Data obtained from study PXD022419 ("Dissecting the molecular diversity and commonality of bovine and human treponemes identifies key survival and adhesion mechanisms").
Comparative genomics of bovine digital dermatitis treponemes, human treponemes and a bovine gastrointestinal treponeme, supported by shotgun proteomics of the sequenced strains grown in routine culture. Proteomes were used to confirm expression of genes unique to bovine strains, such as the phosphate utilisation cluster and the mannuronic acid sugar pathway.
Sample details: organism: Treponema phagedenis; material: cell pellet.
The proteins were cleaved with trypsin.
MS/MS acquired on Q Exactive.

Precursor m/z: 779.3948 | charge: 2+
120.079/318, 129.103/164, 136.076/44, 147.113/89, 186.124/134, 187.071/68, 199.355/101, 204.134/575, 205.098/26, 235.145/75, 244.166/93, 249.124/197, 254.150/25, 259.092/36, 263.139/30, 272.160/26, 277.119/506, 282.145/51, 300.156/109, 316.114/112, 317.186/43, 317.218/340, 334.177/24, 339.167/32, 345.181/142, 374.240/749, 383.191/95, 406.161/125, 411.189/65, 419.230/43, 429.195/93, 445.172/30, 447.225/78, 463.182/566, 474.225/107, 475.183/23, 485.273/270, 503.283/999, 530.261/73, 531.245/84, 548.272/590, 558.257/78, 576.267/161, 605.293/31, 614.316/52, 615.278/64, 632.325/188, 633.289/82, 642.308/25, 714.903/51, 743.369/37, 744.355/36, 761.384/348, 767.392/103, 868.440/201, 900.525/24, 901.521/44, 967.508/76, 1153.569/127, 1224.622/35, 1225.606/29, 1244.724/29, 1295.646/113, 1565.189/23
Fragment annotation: Imm-Y at 136.08, a2 at 235.15, b2 at 263.14, b3 at 334.18, y8 at 767.39, y9 at 868.44, y10 at 967.51, y12 at 1153.57, y14 at 1295.65
Peptide call: VYAAGEVTGGVHGANR
Certainty: moderate
Neutral mass: 1556.775 Da